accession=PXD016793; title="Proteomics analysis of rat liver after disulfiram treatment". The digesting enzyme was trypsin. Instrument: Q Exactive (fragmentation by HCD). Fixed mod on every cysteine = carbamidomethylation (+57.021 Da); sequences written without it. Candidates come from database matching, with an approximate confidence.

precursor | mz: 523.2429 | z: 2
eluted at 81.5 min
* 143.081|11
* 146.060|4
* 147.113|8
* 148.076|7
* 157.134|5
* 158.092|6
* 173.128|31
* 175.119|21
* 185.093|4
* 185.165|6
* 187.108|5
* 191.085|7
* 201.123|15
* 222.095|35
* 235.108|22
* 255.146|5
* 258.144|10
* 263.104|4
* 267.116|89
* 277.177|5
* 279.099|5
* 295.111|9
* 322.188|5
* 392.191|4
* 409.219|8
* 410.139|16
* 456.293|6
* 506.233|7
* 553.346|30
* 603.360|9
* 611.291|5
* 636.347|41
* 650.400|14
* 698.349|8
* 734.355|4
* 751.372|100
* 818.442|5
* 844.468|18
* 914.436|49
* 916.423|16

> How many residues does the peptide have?
It has 8 residues.

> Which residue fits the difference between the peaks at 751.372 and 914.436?
Between the peaks lies a gap of 163.064, matching tyrosine (Y), for which the residue mass is 163.063.

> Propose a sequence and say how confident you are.
MYDINSFR (0.99)

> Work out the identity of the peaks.
y1 = 175.119, y2 = 322.188, y3 = 409.219, y5 = 636.347, y6 = 751.372, y7 = 914.436, b2 = 295.111, b3 = 410.139, y1-NH3 = 158.092, y3-NH3 = 392.191, y4-NH3 = 506.233, a2 = 267.116, SF internal = 235.108, YD internal = 279.099

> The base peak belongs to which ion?
The m/z 751.372 peak is y6, meaning the last 6 residues (DINSFR), charge 1+.